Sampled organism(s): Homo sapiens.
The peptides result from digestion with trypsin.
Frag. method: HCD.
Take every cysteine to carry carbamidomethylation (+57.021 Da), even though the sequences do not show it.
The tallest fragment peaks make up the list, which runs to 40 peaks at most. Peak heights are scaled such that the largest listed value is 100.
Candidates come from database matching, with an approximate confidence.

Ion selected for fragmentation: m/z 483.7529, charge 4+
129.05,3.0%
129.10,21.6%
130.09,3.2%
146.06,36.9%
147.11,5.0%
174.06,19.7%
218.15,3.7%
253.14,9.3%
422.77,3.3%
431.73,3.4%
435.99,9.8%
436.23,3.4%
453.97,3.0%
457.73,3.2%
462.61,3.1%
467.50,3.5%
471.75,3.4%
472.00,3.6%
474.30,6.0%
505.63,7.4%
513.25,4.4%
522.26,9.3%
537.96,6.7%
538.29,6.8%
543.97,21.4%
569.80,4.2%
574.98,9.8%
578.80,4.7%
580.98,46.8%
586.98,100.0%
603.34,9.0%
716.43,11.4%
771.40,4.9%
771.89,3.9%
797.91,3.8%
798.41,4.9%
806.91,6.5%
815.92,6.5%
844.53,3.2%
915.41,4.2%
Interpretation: [Acetyl]-MEDEERQKKLEAGKAK (0.99)
Theoretical neutral mass: 1930.9782 Da
Mass error: +2.2 ppm
Explained intensity: 60%
Cleavages seen: 10 of 15
Source protein: A-kinase anchor protein 9 (AKAP9, Q99996)
Residues: 1-16
Protein's organism: Homo sapiens
Residues whose order the peaks leave open: E5-K8, A12-K14
Ion assignments: 129.10 y1-H2O, 130.09 y1-NH3, 146.06 a1, 147.11 y1, 174.06 b1, 218.15 y2, 422.77 y8^2, 462.61 y12^3, 474.30 y5, 505.63 y13^3, 543.97 y14^3, 586.98 y15^3, 603.34 y6, 716.43 y7, 844.53 y8